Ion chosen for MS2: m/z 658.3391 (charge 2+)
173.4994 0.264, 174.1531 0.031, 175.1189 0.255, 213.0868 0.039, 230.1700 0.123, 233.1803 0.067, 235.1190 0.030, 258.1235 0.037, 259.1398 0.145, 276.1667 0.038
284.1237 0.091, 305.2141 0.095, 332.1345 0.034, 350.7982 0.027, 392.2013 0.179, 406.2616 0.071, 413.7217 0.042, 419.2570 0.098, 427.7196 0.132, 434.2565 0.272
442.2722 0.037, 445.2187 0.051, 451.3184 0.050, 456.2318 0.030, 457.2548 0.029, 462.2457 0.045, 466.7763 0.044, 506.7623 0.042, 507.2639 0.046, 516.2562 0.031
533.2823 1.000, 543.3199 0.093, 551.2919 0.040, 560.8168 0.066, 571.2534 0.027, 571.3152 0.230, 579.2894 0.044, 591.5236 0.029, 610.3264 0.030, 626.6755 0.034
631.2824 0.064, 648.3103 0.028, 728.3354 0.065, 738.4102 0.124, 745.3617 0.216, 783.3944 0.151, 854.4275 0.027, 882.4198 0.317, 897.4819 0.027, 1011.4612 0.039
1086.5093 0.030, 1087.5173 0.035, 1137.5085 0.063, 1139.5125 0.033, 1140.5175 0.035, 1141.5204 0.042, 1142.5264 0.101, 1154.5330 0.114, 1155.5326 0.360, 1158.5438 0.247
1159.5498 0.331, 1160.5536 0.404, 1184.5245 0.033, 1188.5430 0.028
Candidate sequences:
1. (tmtpro)-EHPDAWTR - 99%
Modified residues: a TMTpro tag on the N-terminus; Molecular formula: C52[13C]7H87N15[15N]2O17; Precursor error: -0.4 ppm; Backbone bonds with an ion: 7 of 7; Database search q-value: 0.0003; Order taken from the database: none
Fragment assignments: y1 (175.1189), y2 (276.1667), y3 (462.2457), y4 (533.2823), y5 (648.3103), y6 (745.3617), y7 (882.4198), b1 (434.2565), b2 (571.3152), b4 (783.3944), b4^2+ (392.2013), b5 (854.4275), b5^2+ (427.7196), y2-NH3 (259.1398), y3-NH3 (445.2187), y4-NH3 (516.2562), y5-NH3 (631.2824), y6-NH3 (728.3354), a1 (406.2616), a2 (543.3199), int(PD) (213.0868), int(HP) (235.1190), int(AW) (258.1235), int(PDA) (284.1237), int(PDAWT) (571.2534), whole tag (305.2141)

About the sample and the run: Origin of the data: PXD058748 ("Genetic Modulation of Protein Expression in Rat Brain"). The sample derives from Rattus norvegicus. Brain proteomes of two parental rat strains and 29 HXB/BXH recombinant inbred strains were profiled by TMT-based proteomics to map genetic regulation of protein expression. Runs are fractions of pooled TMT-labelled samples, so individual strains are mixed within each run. Conditions of this sample: material: whole brain. The enzyme used for digestion was trypsin. Instrument and fragmentation method: Orbitrap Fusion, HCD.